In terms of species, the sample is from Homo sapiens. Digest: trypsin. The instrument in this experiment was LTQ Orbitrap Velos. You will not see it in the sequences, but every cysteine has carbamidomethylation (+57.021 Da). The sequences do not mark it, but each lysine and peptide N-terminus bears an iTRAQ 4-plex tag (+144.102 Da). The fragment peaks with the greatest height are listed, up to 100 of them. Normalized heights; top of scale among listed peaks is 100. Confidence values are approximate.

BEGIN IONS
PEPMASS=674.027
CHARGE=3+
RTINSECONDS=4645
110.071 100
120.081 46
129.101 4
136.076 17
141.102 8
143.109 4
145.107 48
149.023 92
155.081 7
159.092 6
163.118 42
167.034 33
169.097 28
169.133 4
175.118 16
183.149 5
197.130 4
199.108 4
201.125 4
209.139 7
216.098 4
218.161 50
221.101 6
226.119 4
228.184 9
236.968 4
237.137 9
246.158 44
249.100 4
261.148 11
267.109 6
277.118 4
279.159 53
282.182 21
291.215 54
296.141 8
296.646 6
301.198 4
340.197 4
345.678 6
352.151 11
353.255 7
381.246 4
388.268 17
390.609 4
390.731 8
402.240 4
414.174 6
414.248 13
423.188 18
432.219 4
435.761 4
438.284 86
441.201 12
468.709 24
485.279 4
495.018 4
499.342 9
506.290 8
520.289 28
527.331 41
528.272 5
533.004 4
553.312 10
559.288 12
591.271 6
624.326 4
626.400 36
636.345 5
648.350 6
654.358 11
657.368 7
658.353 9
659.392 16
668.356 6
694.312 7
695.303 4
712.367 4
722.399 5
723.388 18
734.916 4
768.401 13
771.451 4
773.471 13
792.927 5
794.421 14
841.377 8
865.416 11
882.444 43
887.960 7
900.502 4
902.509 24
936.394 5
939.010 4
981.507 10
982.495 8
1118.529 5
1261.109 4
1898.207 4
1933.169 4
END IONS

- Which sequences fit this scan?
  TPALVFEHVNNTDFK
Reliability: 99%
Other possibilities: none close

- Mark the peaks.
  291.215: y1
438.284: y2
553.312: y3
654.358: y4
768.401: y5
882.444: y6
981.507: y7
887.960: y14²⁺
246.158: b1
414.248: b3
527.331: b4
626.400: b5
773.471: b6
902.509: b7
520.289: b8²⁺
636.345: y4-H2O
865.416: y6-NH3
218.161: a1
668.356: p-NH3³⁺
141.102: internal PA-CO
169.097: internal PA
209.139: internal HV-CO
216.098: internal NT
237.137: internal HV
249.100: internal EH-H2O
267.109: internal EH
277.118: internal FE
282.182: internal PAL
110.071: H immonium
120.081: F immonium

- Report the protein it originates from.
  Casein kinase II subunit alpha (CSNK2A1, P68400), residues 108 to 122 (shared; other genes: 1).